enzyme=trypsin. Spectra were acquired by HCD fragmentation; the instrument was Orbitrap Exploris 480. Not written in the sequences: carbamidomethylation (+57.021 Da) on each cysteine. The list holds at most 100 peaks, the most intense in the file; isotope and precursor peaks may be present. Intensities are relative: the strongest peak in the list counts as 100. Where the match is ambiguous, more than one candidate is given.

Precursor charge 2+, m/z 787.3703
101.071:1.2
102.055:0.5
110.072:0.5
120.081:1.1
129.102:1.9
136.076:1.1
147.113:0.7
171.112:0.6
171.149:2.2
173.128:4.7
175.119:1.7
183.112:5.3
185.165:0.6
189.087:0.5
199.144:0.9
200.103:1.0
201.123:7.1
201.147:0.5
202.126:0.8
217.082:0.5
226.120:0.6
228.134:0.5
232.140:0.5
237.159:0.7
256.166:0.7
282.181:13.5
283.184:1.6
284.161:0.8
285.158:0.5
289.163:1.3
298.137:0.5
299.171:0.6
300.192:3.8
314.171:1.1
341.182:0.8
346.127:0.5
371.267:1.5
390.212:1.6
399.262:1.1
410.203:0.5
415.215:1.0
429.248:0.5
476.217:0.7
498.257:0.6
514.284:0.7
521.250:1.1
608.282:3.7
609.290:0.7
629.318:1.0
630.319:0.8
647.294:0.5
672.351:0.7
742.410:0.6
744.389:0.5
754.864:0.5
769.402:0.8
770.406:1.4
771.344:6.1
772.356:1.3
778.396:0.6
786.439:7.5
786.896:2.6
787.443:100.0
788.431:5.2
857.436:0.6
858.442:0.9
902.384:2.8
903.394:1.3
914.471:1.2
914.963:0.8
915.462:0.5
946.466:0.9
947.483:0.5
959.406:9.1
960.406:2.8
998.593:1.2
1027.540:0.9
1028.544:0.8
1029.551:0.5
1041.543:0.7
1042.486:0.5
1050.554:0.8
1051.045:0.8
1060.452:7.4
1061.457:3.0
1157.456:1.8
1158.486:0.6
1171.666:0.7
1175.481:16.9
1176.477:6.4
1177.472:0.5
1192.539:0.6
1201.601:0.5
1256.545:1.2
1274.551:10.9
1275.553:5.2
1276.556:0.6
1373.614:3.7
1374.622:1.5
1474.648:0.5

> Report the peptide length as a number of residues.
The peptide has 15 residues.

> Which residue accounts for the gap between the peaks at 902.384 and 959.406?
The spacing of 57.022 matches glycine (G), whose residue mass is 57.021.

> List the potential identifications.
VTVVDTGMYSMTGGR
How sure: 99%

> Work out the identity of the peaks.
175.119 -> y1, 232.140 -> y2, 289.163 -> y3, 390.212 -> y4, 521.250 -> y5, 608.282 -> y6, 771.344 -> y7, 902.384 -> y8, 959.406 -> y9, 1060.452 -> y10, 1175.481 -> y11, 1274.551 -> y12, 1373.614 -> y13, 201.123 -> b2, 300.192 -> b3, 399.262 -> b4, 514.284 -> b5, 672.351 -> b7, 1256.545 -> y12-H2O, 183.112 -> b2-H2O, 282.181 -> b3-H2O, 173.128 -> a2, 371.267 -> a4, 171.149 -> int(VV-CO), 189.087 -> int(DT-CO), 199.144 -> int(VV), 217.082 -> int(DT), 314.171 -> int(VVD), 136.076 -> imm(Y), 202.126 -> b2 isotope, 283.184 -> b3-H2O isotope, 609.290 -> y6 isotope, 903.394 -> y8 isotope, 960.406 -> y9 isotope, 1061.457 -> y10 isotope, 1176.477 -> y11 isotope, 1177.472 -> y11 2nd isotope, 1275.553 -> y12 isotope, 1276.556 -> y12 2nd isotope, 1374.622 -> y13 isotope